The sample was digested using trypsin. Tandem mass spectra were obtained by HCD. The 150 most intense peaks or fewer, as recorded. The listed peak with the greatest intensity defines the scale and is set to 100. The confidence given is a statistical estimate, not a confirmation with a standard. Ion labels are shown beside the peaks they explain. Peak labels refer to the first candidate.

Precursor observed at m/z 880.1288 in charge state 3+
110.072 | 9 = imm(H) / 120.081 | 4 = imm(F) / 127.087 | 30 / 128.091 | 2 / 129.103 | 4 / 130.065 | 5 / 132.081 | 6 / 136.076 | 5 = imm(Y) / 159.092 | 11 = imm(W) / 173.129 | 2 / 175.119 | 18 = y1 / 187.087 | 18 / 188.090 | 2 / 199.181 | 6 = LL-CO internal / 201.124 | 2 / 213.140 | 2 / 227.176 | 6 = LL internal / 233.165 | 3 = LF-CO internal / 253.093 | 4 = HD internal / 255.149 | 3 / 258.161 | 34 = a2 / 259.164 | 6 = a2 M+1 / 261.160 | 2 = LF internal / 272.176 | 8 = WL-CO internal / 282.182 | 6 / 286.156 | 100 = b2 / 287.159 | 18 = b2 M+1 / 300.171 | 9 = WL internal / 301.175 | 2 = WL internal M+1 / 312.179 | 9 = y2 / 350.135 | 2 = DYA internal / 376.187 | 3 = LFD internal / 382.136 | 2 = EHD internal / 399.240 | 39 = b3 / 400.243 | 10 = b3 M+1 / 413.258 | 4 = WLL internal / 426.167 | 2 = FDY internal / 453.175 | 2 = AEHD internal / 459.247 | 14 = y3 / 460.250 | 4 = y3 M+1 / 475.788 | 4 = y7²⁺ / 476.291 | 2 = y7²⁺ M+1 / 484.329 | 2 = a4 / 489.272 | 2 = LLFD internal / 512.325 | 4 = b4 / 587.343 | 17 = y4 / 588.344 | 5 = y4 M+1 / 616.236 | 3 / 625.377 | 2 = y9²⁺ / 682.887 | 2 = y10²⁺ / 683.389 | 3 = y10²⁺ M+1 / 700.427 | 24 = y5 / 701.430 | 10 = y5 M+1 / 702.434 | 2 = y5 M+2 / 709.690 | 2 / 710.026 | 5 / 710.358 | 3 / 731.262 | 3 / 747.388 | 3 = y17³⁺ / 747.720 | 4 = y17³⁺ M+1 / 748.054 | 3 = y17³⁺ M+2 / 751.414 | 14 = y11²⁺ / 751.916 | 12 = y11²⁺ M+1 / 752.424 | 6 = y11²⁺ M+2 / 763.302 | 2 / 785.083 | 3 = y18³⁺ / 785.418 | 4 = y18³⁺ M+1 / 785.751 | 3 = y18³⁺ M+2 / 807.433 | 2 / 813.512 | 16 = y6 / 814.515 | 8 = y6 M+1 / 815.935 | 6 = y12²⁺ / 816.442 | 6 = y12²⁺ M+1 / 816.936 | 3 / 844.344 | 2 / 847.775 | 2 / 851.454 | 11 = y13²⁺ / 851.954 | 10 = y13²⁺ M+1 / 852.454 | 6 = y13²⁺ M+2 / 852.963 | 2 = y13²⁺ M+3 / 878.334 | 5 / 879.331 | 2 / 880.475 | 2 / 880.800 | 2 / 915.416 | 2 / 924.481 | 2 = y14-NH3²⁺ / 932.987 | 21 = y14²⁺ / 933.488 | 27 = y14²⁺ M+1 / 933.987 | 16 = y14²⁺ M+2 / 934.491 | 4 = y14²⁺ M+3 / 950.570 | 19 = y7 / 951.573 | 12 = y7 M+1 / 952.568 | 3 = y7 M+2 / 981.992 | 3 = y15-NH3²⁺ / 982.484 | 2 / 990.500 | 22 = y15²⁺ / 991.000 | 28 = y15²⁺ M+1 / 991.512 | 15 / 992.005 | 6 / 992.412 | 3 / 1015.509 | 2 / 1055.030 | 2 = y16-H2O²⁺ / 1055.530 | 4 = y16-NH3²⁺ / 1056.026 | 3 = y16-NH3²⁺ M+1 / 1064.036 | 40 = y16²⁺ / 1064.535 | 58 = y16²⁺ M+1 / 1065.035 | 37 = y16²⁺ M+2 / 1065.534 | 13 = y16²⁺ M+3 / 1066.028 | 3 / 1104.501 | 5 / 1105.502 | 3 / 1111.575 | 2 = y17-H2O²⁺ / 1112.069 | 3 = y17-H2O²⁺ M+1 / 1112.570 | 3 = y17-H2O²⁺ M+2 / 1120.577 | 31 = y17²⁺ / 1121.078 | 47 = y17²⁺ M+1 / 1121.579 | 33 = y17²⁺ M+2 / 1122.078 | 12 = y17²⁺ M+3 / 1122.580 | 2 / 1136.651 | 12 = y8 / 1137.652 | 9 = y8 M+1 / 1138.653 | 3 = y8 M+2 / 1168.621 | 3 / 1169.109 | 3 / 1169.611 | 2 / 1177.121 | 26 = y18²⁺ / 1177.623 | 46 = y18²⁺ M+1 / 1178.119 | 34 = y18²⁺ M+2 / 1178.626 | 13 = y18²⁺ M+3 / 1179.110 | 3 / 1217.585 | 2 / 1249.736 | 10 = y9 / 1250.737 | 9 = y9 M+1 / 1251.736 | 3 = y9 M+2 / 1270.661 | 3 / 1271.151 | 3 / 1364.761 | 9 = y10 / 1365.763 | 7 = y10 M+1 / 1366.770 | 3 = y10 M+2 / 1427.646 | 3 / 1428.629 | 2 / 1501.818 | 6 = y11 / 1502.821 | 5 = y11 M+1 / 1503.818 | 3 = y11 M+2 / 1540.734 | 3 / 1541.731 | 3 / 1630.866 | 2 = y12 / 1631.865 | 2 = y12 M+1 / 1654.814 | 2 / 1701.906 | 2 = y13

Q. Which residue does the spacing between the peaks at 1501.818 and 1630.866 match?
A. Gap 129.048: glutamate (E), residue mass 129.043.

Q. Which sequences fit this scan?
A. VWLLFDYAEHDLWHIIKFHR 0.99